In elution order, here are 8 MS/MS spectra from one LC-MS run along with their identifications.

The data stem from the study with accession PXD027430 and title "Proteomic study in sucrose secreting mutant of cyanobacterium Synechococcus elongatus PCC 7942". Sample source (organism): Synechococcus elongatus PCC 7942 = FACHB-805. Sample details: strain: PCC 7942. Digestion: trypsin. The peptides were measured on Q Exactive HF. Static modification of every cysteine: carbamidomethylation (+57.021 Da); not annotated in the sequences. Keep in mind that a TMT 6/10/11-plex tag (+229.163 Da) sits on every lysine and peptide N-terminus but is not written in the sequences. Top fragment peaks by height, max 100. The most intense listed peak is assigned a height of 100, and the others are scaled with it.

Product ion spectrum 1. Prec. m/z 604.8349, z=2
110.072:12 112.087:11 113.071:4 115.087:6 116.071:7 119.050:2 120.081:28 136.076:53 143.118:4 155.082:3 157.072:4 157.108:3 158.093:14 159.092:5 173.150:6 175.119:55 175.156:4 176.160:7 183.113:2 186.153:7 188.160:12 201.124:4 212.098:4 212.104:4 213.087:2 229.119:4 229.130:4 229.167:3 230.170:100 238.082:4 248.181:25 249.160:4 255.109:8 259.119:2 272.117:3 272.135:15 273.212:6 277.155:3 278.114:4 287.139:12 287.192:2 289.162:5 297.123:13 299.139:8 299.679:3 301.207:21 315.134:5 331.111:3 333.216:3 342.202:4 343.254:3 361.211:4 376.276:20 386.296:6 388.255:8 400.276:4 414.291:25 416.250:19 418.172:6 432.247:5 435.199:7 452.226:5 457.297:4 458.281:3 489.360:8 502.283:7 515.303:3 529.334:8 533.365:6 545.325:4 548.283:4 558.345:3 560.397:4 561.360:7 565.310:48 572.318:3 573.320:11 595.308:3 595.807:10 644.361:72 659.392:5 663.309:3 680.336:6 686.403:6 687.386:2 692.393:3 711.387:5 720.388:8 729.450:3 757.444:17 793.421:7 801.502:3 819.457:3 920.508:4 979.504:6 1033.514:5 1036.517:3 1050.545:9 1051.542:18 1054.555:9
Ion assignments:
| m/z | ion |
|---|---|
| 175.119 | y1 +R |
| 289.162 | y2 +N |
| 452.226 | y3 +Y |
| 565.310 | y4 +I |
| 680.336 | y5 +D |
| 793.421 | y6 +I |
| 416.250 | b1 +W |
| 529.334 | b2 +I |
| 644.361 | b3 +D |
| 757.444 | b4 +I |
| 920.508 | b5 +Y |
| 157.108 | y1-H2O |
| 158.093 | y1-NH3 |
| 272.135 | y2-NH3 |
| 435.199 | y3-NH3 |
| 548.283 | y4-NH3 |
| 663.309 | y5-NH3 |
| 388.255 | a1 |
| 729.450 | a4 |
| 342.202 | IDI internal |
| 112.087 | imm R-NH3 |
| 136.076 | imm Y |
| 159.092 | imm W |
| 230.170 | whole tag |
Candidates, best first:
* WIDIYNR (confidence 0.99)
Precursor mass error: -0.0 ppm; Protein's organism: Synechococcus elongatus
Probably mixed in: GTNAFVLVKDDPGSAIK (4+, m/z 605.61): y1 376.276, y2 489.360, b3 502.283, y3 560.397, b4 573.320, b5 720.388, y6 801.502, b6 819.457

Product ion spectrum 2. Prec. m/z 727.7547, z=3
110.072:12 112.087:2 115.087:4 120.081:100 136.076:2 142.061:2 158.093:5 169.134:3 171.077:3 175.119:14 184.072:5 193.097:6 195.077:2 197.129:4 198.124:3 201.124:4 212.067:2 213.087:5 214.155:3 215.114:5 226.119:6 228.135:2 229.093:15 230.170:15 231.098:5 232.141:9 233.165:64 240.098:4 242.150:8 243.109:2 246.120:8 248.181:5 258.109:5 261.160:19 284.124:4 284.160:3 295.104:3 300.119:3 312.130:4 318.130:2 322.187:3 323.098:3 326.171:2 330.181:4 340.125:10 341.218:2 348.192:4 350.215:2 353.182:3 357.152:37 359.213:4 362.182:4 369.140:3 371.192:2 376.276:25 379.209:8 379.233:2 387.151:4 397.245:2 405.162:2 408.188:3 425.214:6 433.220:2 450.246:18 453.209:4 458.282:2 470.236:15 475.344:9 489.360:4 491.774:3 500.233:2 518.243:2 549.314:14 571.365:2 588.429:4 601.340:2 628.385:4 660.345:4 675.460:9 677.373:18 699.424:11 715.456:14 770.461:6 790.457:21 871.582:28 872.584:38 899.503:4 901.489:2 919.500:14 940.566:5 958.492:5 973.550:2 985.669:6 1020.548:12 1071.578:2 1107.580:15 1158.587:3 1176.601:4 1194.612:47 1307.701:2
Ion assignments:
| m/z | ion |
|---|---|
| 376.276 | y1 +K |
| 489.360 | y2 +L |
| 715.456 | y4 +PE |
| 940.566 | y6 +PQ |
| 359.213 | b1 +E |
| 458.282 | b2 +V |
| 571.365 | b3 +L |
| 628.385 | b4 +G |
| 699.424 | b5 +A |
| 770.461 | b6 +A |
| 899.503 | b7 +E |
| 230.170 | whole tag |
Candidates, best first:
* EVLGAAETAVAPQPELK (confidence 0.90)
Precursor mass error: -1.6 ppm; Protein's organism: Synechococcus elongatus

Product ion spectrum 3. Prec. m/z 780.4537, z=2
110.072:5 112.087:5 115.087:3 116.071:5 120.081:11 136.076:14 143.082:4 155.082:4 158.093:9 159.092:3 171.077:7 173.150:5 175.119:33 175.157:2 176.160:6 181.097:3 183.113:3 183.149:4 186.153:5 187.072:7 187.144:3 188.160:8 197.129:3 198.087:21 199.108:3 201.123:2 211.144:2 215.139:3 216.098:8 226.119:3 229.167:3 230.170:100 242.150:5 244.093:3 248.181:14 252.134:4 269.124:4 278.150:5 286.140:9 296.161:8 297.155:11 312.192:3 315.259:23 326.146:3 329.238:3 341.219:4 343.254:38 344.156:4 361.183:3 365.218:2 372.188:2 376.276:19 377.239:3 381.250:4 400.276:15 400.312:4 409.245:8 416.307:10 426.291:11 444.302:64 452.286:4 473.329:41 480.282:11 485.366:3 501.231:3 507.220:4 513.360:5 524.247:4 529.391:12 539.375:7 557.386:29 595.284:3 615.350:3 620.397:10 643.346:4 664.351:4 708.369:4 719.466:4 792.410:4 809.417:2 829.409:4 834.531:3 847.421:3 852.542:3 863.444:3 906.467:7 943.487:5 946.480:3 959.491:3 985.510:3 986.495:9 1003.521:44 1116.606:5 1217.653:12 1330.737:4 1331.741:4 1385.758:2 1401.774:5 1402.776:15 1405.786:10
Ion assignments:
| m/z | ion |
|---|---|
| 175.119 | y1 +R |
| 361.183 | y3 +GE |
| 524.247 | y4 +Y |
| 595.284 | y5 +A |
| 708.369 | y6 +L |
| 809.417 | y7 +T |
| 906.467 | y8 +P |
| 1003.521 | y9 +P |
| 1116.606 | y10 +I |
| 1217.653 | y11 +T |
| 343.254 | b1 +L |
| 444.302 | b2 +T |
| 557.386 | b3 +I |
| 852.542 | b6 +PPT |
| 158.093 | y1-NH3 |
| 344.156 | y3-NH3 |
| 507.220 | y4-NH3 |
| 985.510 | y9-H2O |
| 986.495 | y9-NH3 |
| 426.291 | b2-H2O |
| 539.375 | b3-H2O |
| 834.531 | b6-H2O |
| 315.259 | a1 |
| 416.307 | a2 |
| 529.391 | a3 |
| 181.097 | PT-H2O internal |
| 183.149 | IP-CO internal |
| 187.072 | GE internal |
| 187.144 | TI-CO internal |
| 197.129 | TI-H2O internal |
| 199.108 | PT internal |
| 211.144 | IP internal |
| 215.139 | TI internal |
| 278.150 | PPT-H2O internal |
| 296.161 | PPT internal |
| 312.192 | TIP internal |
| 409.245 | TIPP internal |
| 480.282 | PPTLA internal |
| 643.346 | PPTLAY internal |
| 112.087 | imm R-NH3 |
| 136.076 | imm Y |
| 230.170 | whole tag |
Candidates, best first:
* LTIPPTLAYGER (confidence 0.99)
Precursor mass error: +0.4 ppm; Protein's organism: Synechococcus elongatus

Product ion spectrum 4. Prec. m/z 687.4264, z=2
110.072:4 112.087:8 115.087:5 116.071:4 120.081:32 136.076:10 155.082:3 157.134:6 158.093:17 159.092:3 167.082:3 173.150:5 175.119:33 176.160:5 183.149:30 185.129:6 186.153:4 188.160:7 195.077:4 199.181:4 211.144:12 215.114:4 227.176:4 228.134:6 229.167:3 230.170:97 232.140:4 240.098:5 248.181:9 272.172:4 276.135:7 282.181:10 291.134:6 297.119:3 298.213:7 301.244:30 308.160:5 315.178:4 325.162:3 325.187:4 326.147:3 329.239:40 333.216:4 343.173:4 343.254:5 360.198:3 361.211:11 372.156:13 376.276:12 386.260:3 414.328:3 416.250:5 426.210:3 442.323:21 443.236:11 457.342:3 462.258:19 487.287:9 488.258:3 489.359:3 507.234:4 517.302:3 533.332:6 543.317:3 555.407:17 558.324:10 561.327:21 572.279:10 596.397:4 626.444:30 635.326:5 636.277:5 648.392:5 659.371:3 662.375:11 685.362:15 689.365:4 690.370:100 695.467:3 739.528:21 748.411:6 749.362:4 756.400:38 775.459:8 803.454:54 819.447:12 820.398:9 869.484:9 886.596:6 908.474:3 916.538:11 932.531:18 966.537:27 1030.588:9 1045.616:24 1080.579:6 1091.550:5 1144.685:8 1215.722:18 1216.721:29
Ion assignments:
| m/z | ion |
|---|---|
| 175.119 | y1 +R |
| 232.140 | y2 +G |
| 360.198 | y3 +Q |
| 488.258 | y4 +Q |
| 635.326 | y5 +F |
| 748.411 | y6 +L |
| 819.447 | y7 +A |
| 932.531 | y8 +L |
| 1045.616 | y9 +I |
| 329.239 | b1 +V |
| 442.323 | b2 +I |
| 555.407 | b3 +L |
| 626.444 | b4 +A |
| 739.528 | b5 +L |
| 886.596 | b6 +F |
| 158.093 | y1-NH3 |
| 215.114 | y2-NH3 |
| 343.173 | y3-NH3 |
| 301.244 | a1 |
| 414.328 | a2 |
| 298.213 | ILA internal |
| 112.087 | imm R-NH3 |
| 120.081 | imm F |
| 230.170 | whole tag |
Candidates, best first:
* VILALFQQGR (confidence 0.99)
Precursor mass error: -0.8 ppm
Probably mixed in: MTVELINPIAIEQGM(ox)R (3+, m/z 687.38): b2 462.258, y4 507.234, b3 561.327, y5 636.277, b4 690.370, y6 749.362, b5 803.454, y7 820.398, b6 916.538, b7 1030.588

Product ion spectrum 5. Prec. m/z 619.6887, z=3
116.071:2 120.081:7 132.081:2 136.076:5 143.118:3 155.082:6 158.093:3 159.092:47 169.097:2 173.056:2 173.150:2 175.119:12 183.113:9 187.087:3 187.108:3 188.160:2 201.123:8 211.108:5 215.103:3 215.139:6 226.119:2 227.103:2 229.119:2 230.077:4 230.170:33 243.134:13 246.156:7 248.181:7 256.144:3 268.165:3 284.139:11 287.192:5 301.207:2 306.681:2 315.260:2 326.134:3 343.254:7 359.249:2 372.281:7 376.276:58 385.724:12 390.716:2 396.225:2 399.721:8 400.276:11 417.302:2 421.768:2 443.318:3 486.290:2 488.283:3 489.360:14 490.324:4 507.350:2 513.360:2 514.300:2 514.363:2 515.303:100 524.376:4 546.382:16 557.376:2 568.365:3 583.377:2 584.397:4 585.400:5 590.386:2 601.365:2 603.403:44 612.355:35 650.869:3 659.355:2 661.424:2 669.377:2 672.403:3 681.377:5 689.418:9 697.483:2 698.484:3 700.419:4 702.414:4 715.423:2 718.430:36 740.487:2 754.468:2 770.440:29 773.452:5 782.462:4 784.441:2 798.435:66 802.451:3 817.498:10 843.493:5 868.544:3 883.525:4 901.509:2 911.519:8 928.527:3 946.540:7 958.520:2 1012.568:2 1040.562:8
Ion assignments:
| m/z | ion |
|---|---|
| 376.276 | y1 +K |
| 489.360 | y2 +L |
| 546.382 | y3 +G |
| 603.403 | y4 +G |
| 718.430 | y5 +D |
| 817.498 | y6 +V |
| 946.540 | y7 +E |
| 287.192 | b1 +G |
| 400.276 | b2 +L |
| 515.303 | b3 +D |
| 612.355 | b4 +P |
| 798.435 | b5 +W |
| 911.519 | b6 +I |
| 1040.562 | b7 +E |
| 359.249 | y1-NH3 |
| 700.419 | y5-H2O |
| 928.527 | y7-H2O |
| 372.281 | a2 |
| 770.440 | a5 |
| 883.525 | a6 |
| 1012.568 | a7 |
| 173.056 | DG internal |
| 187.108 | VD-CO internal |
| 201.123 | LD-CO internal |
| 215.103 | VD internal |
| 215.139 | IE-CO internal |
| 229.119 | LD internal |
| 230.077 | DGG internal |
| 243.134 | IE internal |
| 256.144 | PW-CO internal |
| 284.139 | PW internal |
| 159.092 | imm W |
| 230.170 | whole tag |
Candidates, best first:
* GLDPWIEVDGGLK (confidence 0.99)
Precursor mass error: -0.4 ppm
Probably mixed in: LFQAPGLQATLLEAR (3+, m/z 619.70): y1 175.119, y2 246.156, y4 488.283, b2 490.324, y5 601.365, b4 689.418, y6 702.414, y7 773.452, b6 843.493, y8 901.509

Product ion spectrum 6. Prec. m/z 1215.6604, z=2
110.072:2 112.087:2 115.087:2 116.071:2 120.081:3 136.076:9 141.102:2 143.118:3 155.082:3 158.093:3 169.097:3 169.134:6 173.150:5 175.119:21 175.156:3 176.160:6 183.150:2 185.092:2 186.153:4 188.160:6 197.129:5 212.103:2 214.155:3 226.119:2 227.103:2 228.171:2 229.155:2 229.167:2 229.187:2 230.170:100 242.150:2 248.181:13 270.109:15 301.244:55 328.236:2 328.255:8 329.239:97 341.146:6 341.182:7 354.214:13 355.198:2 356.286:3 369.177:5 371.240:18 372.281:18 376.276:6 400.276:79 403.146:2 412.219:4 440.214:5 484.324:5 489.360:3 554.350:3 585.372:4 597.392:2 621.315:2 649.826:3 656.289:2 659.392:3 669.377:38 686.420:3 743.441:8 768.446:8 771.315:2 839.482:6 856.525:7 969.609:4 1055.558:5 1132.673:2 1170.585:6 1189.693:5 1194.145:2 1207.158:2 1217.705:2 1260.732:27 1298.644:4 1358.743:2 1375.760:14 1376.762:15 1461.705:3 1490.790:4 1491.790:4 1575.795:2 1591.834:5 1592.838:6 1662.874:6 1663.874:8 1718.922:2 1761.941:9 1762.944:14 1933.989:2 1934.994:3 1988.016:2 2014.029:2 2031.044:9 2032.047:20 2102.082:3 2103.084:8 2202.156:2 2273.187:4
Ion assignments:
| m/z | ion |
|---|---|
| 175.119 | y1 +R |
| 371.240 | y3 +PV |
| 484.324 | y4 +I |
| 585.372 | y5 +T |
| 686.420 | y6 +T |
| 743.441 | y7 +G |
| 856.525 | y8 +L |
| 969.609 | y9 +I |
| 1132.673 | y10 +Y |
| 1189.693 | y11 +G |
| 1260.732 | y12 +A |
| 1375.760 | y13 +D |
| 1490.790 | y14 +D |
| 1591.834 | y15 +T |
| 1662.874 | y16 +A |
| 1761.941 | y17 +V |
| 1933.989 | y19 +GD |
| 2031.044 | y20 +P |
| 2102.082 | y21 +A |
| 329.239 | b1 +V |
| 400.276 | b2 +A |
| 554.350 | b4 +PG |
| 669.377 | b5 +D |
| 768.446 | b6 +V |
| 839.482 | b7 +A |
| 1055.558 | b9 +TD |
| 1170.585 | b10 +D |
| 1298.644 | b12 +AG |
| 1461.705 | b13 +Y |
| 158.093 | y1-NH3 |
| 354.214 | y3-NH3 |
| 1358.743 | y13-NH3 |
| 2014.029 | y20-NH3 |
| 301.244 | a1 |
| 372.281 | a2 |
| 141.102 | AP-CO internal |
| 155.082 | PG internal |
| 169.097 | AP internal |
| 169.134 | PV-CO internal |
| 197.129 | PV internal |
| 226.119 | APG internal |
| 270.109 | PGD internal |
| 341.146 | APGD internal |
| 369.177 | PGDV internal |
| 403.146 | ATDD internal |
| 440.214 | PGDVA internal |
| 112.087 | imm R-NH3 |
| 136.076 | imm Y |
| 230.170 | whole tag |
| 1376.762 | y13 isotope |
| 1491.790 | y14 isotope |
| 1592.838 | y15 isotope |
| 1663.874 | y16 isotope |
| 1762.944 | y17 isotope |
| 1934.994 | y19 isotope |
| 2032.047 | y20 isotope |
Candidates, best first:
* VAPGDVATDDAGYILGTTIPVR (confidence 0.99)
Precursor mass error: +2.4 ppm

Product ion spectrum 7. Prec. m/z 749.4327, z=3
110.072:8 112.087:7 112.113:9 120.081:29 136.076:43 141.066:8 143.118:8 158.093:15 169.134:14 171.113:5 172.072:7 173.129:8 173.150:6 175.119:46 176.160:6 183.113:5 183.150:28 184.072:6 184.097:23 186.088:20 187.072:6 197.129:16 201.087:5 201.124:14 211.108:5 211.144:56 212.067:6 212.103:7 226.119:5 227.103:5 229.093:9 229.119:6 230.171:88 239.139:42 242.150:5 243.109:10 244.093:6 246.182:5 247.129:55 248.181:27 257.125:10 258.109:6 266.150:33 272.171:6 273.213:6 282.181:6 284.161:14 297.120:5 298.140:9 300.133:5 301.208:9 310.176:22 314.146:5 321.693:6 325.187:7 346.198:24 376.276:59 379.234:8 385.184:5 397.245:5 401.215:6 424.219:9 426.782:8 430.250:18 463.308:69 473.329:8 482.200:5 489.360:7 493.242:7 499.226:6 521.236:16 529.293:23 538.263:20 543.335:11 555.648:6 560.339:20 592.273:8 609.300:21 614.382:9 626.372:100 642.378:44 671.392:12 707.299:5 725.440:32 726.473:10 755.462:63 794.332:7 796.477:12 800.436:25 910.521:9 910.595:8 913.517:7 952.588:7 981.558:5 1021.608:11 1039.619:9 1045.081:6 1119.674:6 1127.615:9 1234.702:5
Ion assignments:
| m/z | ion |
|---|---|
| 175.119 | y1 +R |
| 401.215 | y3 +PE |
| 1119.674 | y7 |
| 560.339 | y7^2+ |
| 1234.702 | y8 +D |
| 301.208 | b1 +A |
| 430.250 | b2 +E |
| 543.335 | b3 +L |
| 671.392 | b4 +Q |
| 800.436 | b5 +E |
| 913.517 | b6 +I |
| 1127.615 | b8 +VD |
| 158.093 | y1-NH3 |
| 273.213 | a1 |
| 112.087 | imm R-NH3 |
| 120.081 | imm F |
| 230.171 | whole tag |
Candidates, best first:
* AELQEIVDFLKTPER (confidence 0.90)
Precursor mass error: +1.7 ppm

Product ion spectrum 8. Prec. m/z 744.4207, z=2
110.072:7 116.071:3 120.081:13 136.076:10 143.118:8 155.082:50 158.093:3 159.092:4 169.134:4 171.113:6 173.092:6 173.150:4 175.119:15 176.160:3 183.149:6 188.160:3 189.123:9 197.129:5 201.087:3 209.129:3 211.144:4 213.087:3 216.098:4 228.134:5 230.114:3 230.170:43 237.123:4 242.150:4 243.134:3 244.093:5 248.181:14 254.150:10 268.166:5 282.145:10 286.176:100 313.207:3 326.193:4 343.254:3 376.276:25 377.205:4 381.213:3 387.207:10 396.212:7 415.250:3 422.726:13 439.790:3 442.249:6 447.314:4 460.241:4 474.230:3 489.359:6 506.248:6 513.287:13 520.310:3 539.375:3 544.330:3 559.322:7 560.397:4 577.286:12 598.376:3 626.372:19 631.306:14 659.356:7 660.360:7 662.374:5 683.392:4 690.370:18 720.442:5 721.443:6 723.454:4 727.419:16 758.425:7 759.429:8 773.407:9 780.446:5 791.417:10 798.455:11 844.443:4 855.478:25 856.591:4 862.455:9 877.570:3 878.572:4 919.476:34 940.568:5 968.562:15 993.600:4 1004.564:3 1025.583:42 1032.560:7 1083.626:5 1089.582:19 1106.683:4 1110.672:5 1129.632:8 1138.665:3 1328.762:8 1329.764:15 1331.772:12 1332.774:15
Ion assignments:
| m/z | ion |
|---|---|
| 189.123 | y2 +GL |
| 286.176 | y3 +P |
| 377.205 | b1 +M(ox) |
| 506.248 | b2 +E |
| 577.286 | b3 +A |
| 690.370 | b4 +L |
| 791.417 | b5 +T |
| 862.455 | b6 +A |
| 919.476 | b7 +G |
| 1032.560 | b8 +L |
| 1089.582 | b9 +G |
| 171.113 | y2-H2O |
| 268.166 | y3-H2O |
| 442.249 | b2-CH4SO |
| 513.287 | b3-CH4SO |
| 626.372 | b4-CH4SO |
| 727.419 | b5-CH4SO |
| 773.407 | b5-H2O |
| 798.455 | b6-CH4SO |
| 844.443 | b6-H2O |
| 855.478 | b7-CH4SO |
| 968.562 | b8-CH4SO |
| 1025.583 | b9-CH4SO |
| 1138.665 | b10-CH4SO |
| 662.374 | a4 |
| 1004.564 | a8 |
| 228.134 | GLG internal |
| 230.114 | TAG internal |
| 242.150 | AGL internal |
| 230.170 | whole tag |
Candidates, best first:
* M(ox)EALTAGLGIPGL (confidence 0.99)
Precursor mass error: +0.0 ppm; Protein's organism: Synechococcus elongatus
Probably mixed in: VGSADVLEALGLNLTAPSDR (3+, m/z 743.07): y1 175.119, y4 474.230, b4 544.330, b5 659.356, b6 758.425